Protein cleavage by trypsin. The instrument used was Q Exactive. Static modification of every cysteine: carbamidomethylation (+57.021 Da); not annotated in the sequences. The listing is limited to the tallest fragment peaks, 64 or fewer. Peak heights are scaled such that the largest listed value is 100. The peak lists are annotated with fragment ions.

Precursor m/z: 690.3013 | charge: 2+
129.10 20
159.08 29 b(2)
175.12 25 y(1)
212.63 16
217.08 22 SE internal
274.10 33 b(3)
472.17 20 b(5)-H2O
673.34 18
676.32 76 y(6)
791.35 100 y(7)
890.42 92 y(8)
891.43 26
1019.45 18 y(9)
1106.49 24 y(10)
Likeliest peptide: TGDSEVDGSEVER (high)
Formula: C53H86N16O27
Theoretical neutral mass: 1378.5848 Da
Intensity explained: 85%
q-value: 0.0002
Precursor neutral mass: 1378.588 Da
Residues whose order the peaks leave open: T1-G2, G8-E12